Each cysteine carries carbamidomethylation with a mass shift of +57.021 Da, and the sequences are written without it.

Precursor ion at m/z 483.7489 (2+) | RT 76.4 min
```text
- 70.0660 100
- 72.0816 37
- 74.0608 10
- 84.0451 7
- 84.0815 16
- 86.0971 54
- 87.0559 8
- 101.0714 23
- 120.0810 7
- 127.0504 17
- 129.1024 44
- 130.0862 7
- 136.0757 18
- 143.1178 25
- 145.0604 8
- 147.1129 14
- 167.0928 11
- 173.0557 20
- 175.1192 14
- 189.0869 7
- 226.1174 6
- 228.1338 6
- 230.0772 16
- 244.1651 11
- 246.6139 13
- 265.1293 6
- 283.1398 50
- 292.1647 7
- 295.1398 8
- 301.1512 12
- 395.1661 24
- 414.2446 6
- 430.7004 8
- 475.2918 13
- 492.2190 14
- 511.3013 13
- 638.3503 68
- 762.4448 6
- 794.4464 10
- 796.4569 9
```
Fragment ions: 147.1129 y1 +K, 475.2918 y4 +SQL, 638.3503 y5 +Y, 794.4464 y7 +GV, 173.0557 b2 +GD, 230.0772 b3 +G, 129.1024 y1-H2O, 130.0862 y1-NH3, 145.0604 a2, 72.0816 immonium V, 84.0451 immonium Q-NH3, 84.0815 immonium K-NH3, 86.0971 immonium L/I, 101.0714 immonium Q, 136.0757 immonium Y
Candidate: GDGVYSQLK (confidence 0.99)
Modifications: none
Bond coverage: 5 of 8
Residues whose order the peaks leave open: G1-D2, S6-L8

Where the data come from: Protease for the digest: trypsin. Spectra were acquired by HCD fragmentation; the instrument was Q Exactive.